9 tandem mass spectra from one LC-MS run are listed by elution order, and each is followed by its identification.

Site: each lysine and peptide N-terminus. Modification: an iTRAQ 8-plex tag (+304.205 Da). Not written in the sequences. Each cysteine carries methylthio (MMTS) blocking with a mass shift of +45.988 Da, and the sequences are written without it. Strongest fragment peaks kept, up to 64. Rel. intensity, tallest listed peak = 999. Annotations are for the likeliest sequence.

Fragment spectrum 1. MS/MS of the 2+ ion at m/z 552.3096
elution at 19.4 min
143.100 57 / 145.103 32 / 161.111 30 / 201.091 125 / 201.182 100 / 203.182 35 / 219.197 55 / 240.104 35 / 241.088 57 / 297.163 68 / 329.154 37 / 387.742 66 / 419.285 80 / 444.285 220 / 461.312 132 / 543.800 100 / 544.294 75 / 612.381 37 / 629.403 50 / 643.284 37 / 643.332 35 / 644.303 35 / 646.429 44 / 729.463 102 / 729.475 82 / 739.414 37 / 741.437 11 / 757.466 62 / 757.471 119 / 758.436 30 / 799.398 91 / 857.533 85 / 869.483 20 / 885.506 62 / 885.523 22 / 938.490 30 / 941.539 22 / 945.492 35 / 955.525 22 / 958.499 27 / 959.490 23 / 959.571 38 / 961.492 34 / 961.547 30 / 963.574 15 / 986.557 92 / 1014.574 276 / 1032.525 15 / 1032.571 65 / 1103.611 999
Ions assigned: 461.312 b1+ | 543.800 p-NH3++ | 612.381 b3-NH3+ | 629.403 b3+ | 729.475 a4+ | 757.466 b4+ | 857.533 a5+ | 885.523 b5+ | 1014.574 b6+ | 1103.611 p+
Assignment: RPAQQEA
Assignment confidence: 95%
Modified residues: only the fixed ones | Calculated monoisotopic mass: 1102.6038 Da | Share of listed intensity explained: 46% | Protein: Calcium-binding protein 39 (CAB39, Q9Y376) | Organism: Homo sapiens

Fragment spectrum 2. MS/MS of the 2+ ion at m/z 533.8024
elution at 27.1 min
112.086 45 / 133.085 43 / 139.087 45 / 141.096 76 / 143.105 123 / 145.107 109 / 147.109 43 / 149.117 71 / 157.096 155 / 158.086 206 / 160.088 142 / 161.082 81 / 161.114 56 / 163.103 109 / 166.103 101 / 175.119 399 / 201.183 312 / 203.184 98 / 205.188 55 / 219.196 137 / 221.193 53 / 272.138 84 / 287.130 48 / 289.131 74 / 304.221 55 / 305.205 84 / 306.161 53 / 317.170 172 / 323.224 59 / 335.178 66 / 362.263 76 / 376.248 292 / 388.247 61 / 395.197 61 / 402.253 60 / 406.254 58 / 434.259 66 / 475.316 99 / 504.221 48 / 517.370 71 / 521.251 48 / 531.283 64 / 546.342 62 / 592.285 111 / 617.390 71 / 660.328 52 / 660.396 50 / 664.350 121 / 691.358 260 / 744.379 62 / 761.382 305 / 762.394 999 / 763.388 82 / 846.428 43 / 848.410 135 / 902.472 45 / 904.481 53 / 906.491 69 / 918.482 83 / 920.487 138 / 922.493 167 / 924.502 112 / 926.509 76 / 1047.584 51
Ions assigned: 112.086 R-NH3 immonium | 175.119 y1+ | 289.131 y2-NH3+ | 306.161 y2+ | 376.248 b1+ | 475.316 b2+ | 504.221 y4-NH3+ | 521.251 y4+ | 592.285 y5+ | 660.396 b4+ | 691.358 y6+
Assignment: AVANTMR
Assignment confidence: 99%
Modified residues: only the fixed ones | Calculated monoisotopic mass: 1065.5908 Da | Share of listed intensity explained: 20% | Protein: T-complex protein 1 subunit epsilon (CCT5, P48643) | Organism: Homo sapiens

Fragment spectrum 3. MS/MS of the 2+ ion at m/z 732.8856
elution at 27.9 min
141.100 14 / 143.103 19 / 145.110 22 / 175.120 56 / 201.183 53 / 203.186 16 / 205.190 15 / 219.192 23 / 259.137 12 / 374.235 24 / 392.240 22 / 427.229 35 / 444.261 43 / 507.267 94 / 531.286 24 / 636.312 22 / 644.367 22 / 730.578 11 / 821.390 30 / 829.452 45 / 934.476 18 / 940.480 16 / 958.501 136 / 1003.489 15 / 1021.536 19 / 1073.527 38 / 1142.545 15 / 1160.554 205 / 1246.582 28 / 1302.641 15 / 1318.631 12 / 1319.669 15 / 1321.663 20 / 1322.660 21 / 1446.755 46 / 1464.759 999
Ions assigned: 175.120 y1+ | 259.137 y2-NH3+ | 392.240 b1+ | 427.229 y4-NH3+ | 444.261 y4+ | 507.267 b2+ | 531.286 y5+ | 636.312 b3+ | 644.367 y6+ | 821.390 b5+ | 829.452 y8+ | 934.476 b6+ | 940.480 y9-H2O+ | 958.501 y9+ | 1003.489 b7-H2O+ | 1073.527 y10+ | 1464.759 p+
Assignment: SDEGQLSPATR
Assignment confidence: 99%
Modified residues: only the fixed ones | Calculated monoisotopic mass: 1463.7523 Da | Share of listed intensity explained: 73% | Protein: Plectin (PLEC, Q15149) | Organism: Homo sapiens

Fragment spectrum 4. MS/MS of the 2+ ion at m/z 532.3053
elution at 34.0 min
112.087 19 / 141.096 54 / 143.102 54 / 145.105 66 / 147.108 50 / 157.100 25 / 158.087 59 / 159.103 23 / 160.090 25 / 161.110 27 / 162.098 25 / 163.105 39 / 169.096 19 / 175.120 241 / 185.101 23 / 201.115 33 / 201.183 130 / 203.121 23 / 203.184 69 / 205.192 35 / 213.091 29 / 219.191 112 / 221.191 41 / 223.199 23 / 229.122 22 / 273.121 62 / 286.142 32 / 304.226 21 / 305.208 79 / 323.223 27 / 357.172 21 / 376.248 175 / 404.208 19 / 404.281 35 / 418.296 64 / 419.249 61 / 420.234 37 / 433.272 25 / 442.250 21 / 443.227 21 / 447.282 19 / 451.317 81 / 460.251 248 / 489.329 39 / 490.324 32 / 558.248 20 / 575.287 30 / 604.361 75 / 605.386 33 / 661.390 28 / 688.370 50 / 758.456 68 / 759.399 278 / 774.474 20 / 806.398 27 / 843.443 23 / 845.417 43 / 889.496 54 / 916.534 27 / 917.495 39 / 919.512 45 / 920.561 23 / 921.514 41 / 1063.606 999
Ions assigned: 112.087 R-NH3 immonium | 175.120 y1+ | 273.121 y2-NH3+ | 286.142 int IDG | 376.248 b1+ | 443.227 y4-NH3+ | 460.251 y4+ | 489.329 b2+ | 558.248 y5-NH3+ | 575.287 y5+ | 604.361 b3+ | 661.390 b4+ | 688.370 y6+ | 774.474 b5+ | 889.496 b6+ | 1063.606 p+
Assignment: AIDGLDR
Assignment confidence: 99%
Modified residues: only the fixed ones | Calculated monoisotopic mass: 1062.5976 Da | Share of listed intensity explained: 49% | Protein: Aldo-keto reductase family 1 member C3 (AKR1C3, P42330) | Organism: Homo sapiens

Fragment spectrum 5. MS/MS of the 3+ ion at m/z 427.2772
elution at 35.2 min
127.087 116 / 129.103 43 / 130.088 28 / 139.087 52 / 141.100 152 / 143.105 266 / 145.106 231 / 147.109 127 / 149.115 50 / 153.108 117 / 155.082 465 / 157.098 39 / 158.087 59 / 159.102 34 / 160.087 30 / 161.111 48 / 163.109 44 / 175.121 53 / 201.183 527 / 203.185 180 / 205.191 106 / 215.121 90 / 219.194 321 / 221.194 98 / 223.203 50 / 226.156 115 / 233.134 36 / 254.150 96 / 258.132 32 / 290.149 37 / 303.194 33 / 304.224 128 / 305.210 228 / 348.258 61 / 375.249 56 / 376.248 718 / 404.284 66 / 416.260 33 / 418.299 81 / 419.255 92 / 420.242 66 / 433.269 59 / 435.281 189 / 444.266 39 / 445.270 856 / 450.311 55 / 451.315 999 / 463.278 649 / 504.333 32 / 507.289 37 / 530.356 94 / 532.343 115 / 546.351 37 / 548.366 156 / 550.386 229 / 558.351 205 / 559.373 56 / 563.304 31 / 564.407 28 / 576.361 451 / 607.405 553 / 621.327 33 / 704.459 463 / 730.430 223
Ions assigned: 127.087 int PG-CO | 129.103 int GV-CO | 155.082 int PG | 157.098 int GV | 254.150 int PGV | 305.210 cleaved tag | 376.248 b1+ | 435.281 a2+ | 445.270 b2-H2O+ | 451.315 y1+ | 463.278 b2+ | 548.366 a3+ | 550.386 y2+ | 558.351 b3-H2O+ | 576.361 b3+ | 607.405 y3+ | 704.459 y4+ | 730.430 b5+
Assignment: ASLPGVK
Assignment confidence: 99%
Modified residues: only the fixed ones | Calculated monoisotopic mass: 1278.8121 Da | Share of listed intensity explained: 62% | Protein: Elongation factor 1-beta (EEF1B2, P24534) | Organism: Homo sapiens

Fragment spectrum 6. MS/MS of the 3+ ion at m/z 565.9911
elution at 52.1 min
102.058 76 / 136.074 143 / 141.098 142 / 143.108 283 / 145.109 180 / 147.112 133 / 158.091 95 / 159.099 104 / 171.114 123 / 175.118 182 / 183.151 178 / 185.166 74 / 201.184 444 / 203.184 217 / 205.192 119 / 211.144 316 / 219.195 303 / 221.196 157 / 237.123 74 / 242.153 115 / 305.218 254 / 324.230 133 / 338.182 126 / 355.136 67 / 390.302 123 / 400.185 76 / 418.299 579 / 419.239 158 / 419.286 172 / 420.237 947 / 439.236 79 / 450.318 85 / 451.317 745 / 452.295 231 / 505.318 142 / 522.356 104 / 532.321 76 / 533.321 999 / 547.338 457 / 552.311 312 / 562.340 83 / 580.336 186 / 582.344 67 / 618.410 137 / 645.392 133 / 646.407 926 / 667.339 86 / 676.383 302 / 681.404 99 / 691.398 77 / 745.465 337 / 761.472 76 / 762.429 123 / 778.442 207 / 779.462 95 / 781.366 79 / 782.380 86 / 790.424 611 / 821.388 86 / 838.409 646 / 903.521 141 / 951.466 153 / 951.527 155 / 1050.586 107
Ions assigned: 136.074 Y immonium | 158.091 y1-NH3+ | 175.118 y1+ | 338.182 y2+ | 420.237 b1+ | 439.236 y3+ | 533.321 b2+ | 552.311 y4+ | 618.410 a3+ | 646.407 b3+ | 667.339 y5+ | 745.465 b4+ | 821.388 y7-NH3+ | 838.409 y7+
Assignment: DIIVIGNDITYR
Assignment confidence: 99%
Modified residues: only the fixed ones | Calculated monoisotopic mass: 1694.9510 Da | Share of listed intensity explained: 36% | Protein: Acetyl-CoA carboxylase 1 (ACACA, Q13085) | Organism: Homo sapiens

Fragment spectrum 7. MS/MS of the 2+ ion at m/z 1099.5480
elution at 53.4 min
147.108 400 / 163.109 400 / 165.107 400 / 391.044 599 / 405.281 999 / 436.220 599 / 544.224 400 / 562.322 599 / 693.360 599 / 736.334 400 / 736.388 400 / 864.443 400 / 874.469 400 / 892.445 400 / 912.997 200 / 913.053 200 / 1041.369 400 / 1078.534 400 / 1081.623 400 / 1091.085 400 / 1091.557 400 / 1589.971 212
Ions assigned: 562.322 b2+ | 693.360 b3+ | 736.388 y6+ | 892.445 b5+
Assignment: EQMAQQLAEETQGFQR
Assignment confidence: 90%
Modified residues: only the fixed ones | Calculated monoisotopic mass: 2197.0740 Da | Share of listed intensity explained: 21% | Protein: Plectin (PLEC, Q15149) | Organism: Homo sapiens

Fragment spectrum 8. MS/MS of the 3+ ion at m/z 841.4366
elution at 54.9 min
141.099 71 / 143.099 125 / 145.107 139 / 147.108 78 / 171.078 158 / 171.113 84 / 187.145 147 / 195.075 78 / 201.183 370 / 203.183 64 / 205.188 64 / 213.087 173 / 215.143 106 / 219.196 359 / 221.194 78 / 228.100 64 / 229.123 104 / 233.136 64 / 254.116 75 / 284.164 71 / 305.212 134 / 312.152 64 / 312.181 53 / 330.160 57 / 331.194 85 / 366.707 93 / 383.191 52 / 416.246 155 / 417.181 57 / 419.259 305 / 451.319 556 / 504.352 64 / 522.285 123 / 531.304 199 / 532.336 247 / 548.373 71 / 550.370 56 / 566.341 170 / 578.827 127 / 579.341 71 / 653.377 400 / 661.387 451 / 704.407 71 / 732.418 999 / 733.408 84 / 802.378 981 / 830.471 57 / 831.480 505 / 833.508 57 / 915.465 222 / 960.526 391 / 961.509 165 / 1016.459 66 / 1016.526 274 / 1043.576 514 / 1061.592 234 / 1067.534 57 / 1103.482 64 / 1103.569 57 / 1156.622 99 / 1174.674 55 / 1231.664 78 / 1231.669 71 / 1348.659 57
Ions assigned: 171.113 int AV | 305.212 cleaved tag | 419.259 b1+ | 451.319 y1+ | 504.352 a2+ | 532.336 b2+ | 566.341 y2+ | 653.377 y3+ | 661.387 b3+ | 732.418 b4+ | 802.378 y4+ | 831.480 b5+ | 915.465 y5+ | 960.526 b6+ | 1016.526 y6+ | 1043.576 b7-H2O+ | 1061.592 b7+ | 1174.674 b8+ | 1231.669 b9+ | 1348.659 y10+
Assignment: NLEAVETLGSTSTICSDK
Assignment confidence: 99%
Modified residues: only the fixed ones | Calculated monoisotopic mass: 2521.2865 Da | Share of listed intensity explained: 60%

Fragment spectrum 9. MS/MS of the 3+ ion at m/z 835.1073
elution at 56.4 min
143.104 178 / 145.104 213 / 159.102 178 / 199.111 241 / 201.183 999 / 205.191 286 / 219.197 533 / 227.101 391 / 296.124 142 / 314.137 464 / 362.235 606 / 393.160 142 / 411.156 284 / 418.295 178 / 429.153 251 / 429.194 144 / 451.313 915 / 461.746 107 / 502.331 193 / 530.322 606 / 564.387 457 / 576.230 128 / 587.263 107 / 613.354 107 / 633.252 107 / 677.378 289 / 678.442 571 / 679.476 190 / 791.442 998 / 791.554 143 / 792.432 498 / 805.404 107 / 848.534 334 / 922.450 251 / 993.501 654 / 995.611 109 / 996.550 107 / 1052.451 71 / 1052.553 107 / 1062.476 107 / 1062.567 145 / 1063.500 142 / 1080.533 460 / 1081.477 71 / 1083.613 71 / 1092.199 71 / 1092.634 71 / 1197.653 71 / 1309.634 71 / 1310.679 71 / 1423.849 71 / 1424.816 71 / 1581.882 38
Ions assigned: 227.101 int PE | 362.235 b1+ | 451.313 y1+ | 502.331 a3+ | 530.322 b3+ | 564.387 y2+ | 677.378 b4+ | 678.442 y3+ | 791.442 b5+ | 848.534 y5+ | 922.450 b6+ | 993.501 b7+ | 995.611 y6+ | 1063.500 b8-NH3+ | 1080.533 b8+ | 1092.634 y7-H2O+ | 1197.653 y8+
Assignment: GPAFNMASPESDFGINLK
Assignment confidence: 99%
Modified residues: only the fixed ones | Calculated monoisotopic mass: 2502.3038 Da | Share of listed intensity explained: 51% | Protein: Neuroblast differentiation-associated protein AHNAK (AHNAK, Q09666) | Organism: Homo sapiens

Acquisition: Sample from Homo sapiens. Enzymatic digestion was performed using trypsin. The measurements were made on TripleTOF 5600.